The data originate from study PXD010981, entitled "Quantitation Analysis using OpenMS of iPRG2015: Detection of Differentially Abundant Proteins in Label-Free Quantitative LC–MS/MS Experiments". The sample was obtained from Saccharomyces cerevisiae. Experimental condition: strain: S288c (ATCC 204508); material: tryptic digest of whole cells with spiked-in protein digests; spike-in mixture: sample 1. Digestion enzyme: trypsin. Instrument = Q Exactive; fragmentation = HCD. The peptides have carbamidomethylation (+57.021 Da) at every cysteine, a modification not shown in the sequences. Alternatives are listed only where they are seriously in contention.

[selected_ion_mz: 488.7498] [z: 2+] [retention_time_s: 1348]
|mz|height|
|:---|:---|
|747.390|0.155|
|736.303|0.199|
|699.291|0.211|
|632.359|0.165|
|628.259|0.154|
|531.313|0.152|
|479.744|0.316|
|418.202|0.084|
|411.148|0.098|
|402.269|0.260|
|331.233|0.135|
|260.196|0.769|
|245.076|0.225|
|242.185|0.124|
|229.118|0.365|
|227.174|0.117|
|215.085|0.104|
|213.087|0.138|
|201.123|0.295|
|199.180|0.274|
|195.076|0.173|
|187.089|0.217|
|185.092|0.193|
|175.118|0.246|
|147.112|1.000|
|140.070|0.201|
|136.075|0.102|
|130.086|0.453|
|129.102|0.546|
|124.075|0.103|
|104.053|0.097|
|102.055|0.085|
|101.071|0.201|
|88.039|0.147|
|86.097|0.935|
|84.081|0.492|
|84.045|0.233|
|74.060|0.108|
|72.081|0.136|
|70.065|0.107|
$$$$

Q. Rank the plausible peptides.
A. QTDTEAAIK
Match probability: 99%

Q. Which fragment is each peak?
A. 147.112 (y1), 86.097 (immonium L/I), 260.196 (y2), 129.102 (y1-H2O), 84.081 (immonium K-NH3), 130.086 (y1-NH3), 479.744 (parent-H2O++), 402.269 (y4), 84.045 (immonium E-H2O), 699.291 (b7-H2O), 101.071 (a1), 632.359 (y6), 747.390 (y7), 628.259 (b6-H2O), 531.313 (y5), 88.039 (immonium D), 213.087 (b2-NH3), 331.233 (y3), 242.185 (y2-H2O), 74.060 (immonium T), 102.055 (immonium E)

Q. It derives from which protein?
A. Vacuolar transporter chaperone complex subunit 2 (VTC2, P43585), residues 85 to 93.

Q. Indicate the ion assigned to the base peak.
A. It is y1 at m/z 147.112: the last residue (K), charge 1+.

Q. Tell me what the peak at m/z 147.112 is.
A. Ion: y1. m/z: 147.112. Corresponds to the last residue (K), charge 1+.